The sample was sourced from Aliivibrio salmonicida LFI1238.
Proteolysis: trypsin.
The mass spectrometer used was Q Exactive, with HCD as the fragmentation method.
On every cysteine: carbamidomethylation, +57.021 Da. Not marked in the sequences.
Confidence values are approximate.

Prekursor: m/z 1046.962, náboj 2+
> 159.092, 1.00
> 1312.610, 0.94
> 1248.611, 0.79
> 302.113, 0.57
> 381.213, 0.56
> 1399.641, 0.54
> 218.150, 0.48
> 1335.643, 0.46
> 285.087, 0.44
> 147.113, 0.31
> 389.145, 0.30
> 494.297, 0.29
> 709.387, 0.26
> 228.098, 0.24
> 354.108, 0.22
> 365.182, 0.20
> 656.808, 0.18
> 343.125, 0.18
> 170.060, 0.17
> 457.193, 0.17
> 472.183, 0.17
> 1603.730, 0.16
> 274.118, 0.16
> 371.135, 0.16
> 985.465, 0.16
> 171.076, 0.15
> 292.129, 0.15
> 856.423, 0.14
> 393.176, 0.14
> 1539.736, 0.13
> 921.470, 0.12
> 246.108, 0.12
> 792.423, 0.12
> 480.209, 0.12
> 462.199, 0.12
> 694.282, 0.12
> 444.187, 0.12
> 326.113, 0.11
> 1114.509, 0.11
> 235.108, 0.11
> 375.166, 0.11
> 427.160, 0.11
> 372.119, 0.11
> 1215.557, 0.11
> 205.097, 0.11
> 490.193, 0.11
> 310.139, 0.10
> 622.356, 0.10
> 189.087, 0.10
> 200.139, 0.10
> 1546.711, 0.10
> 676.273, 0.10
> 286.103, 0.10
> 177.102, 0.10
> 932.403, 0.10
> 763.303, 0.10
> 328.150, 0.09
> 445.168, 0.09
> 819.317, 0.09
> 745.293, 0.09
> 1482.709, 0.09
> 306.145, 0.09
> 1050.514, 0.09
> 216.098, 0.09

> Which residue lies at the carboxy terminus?
Lysine, i.e. K.

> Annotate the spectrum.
[(147.113, "y1"), (218.150, "y2"), (381.213, "y3"), (494.297, "y4"), (622.356, "y5"), (709.387, "y6"), (856.423, "y7"), (985.465, "y8"), (1114.509, "y9"), (1215.557, "y10"), (1312.610, "y11"), (656.808, "y11++"), (1399.641, "y12"), (1546.711, "y13"), (1603.730, "y14"), (302.113, "b2"), (389.145, "b3"), (490.193, "b4"), (694.282, "b6"), (200.139, "y2-H2O"), (792.423, "y7-CH4SO"), (921.470, "y8-CH4SO"), (1050.514, "y9-CH4SO"), (1248.611, "y11-CH4SO"), (1335.643, "y12-CH4SO"), (1482.709, "y13-CH4SO"), (1539.736, "y14-CH4SO"), (371.135, "b3-H2O"), (472.183, "b4-H2O"), (676.273, "b6-H2O"), (763.303, "b7-H2O"), (274.118, "a2"), (462.199, "a4"), (171.076, "int ST-H2O"), (177.102, "int GF-CO"), (189.087, "int ST"), (205.097, "int GF"), (216.098, "int SQ"), (228.098, "int STG-H2O"), (235.108, "int FS"), (246.108, "int STG"), (292.129, "int GFS"), (306.145, "int TGF"), (310.139, "int PTE-H2O"), (328.150, "int PTE"), (393.176, "int STGF"), (457.193, "int PTEE"), (159.092, "imm. W")]

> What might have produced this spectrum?
1. WDSTGFSPTEEM(ox)SQLYAK - near certain, 99%